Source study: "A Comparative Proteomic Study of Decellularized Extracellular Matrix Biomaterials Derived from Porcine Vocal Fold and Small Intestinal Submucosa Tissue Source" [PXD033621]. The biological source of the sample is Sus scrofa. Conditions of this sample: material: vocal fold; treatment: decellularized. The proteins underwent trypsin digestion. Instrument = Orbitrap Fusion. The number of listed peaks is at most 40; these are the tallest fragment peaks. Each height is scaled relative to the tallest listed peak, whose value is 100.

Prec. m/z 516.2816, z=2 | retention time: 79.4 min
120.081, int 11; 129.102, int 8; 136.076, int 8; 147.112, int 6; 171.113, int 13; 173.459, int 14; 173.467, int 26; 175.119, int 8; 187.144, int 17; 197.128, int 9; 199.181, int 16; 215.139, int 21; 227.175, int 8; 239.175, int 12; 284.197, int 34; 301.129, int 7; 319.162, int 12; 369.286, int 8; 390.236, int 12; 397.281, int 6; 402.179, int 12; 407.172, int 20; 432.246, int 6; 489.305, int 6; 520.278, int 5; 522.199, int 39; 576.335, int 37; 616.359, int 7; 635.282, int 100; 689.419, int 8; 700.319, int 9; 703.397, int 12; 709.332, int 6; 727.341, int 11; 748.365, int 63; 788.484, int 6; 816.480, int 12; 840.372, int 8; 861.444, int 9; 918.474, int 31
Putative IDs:
1. LGLLLDC[Carboxymethyl]AR, probability 0.99
Formula: C44H78N12O14S
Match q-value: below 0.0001
Ions assigned: 171.11 b2, 175.12 y1, 199.18 internal LL-CO, 227.18 internal LL, 284.20 b3, 369.29 a4, 397.28 b4, 407.17 y3, 522.20 y4, 635.28 y5, 748.37 y6, 861.44 y7, 918.47 y8